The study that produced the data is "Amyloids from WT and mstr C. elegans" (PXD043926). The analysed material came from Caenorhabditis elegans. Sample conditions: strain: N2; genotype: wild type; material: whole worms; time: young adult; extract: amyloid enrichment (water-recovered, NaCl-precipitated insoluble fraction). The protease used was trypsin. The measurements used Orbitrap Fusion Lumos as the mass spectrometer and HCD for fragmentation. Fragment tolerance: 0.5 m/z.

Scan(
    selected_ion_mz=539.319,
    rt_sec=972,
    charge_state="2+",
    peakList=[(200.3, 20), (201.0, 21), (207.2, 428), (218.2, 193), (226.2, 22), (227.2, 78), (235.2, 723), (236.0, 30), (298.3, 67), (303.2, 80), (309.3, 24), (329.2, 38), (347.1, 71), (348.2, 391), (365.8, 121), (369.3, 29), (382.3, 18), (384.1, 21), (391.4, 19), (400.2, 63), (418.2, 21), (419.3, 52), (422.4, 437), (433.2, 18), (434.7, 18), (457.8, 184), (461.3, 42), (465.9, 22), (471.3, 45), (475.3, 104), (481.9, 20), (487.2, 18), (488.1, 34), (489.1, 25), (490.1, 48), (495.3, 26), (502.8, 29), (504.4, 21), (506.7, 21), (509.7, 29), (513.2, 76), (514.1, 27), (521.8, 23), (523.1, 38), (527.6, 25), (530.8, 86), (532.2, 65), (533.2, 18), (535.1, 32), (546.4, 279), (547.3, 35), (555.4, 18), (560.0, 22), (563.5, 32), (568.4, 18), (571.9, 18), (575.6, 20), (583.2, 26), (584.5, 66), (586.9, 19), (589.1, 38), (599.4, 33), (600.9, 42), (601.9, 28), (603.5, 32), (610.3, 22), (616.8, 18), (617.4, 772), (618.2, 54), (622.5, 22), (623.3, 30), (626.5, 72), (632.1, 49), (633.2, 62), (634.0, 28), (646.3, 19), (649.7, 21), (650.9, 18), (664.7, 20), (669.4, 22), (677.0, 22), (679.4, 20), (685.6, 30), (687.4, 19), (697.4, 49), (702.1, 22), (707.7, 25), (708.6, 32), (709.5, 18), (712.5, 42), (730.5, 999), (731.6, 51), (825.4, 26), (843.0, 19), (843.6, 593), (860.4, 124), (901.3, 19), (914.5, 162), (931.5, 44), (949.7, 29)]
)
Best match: YAILAAKEAK (very high)
Mods: none
Share of listed intensity explained: 69%
Cleavages seen: 8 of 9
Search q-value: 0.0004
Order not fixed by the main ion series: K7-E8
Marked peaks:
207.2 → a2
218.2 → y2
235.2 → b2
329.2 → y3-H2O
348.2 → b3
365.8 → y7 2+
422.4 → y8 2+
457.8 → y9 2+
461.3 → b4
475.3 → y4
546.4 → y5
547.3 → y5 iso1
599.4 → y6-H2O
603.5 → b6
617.4 → y6
712.5 → y7-H2O
730.5 → y7
843.6 → y8
860.4 → b8
914.5 → y9 or b9-NH3
931.5 → b9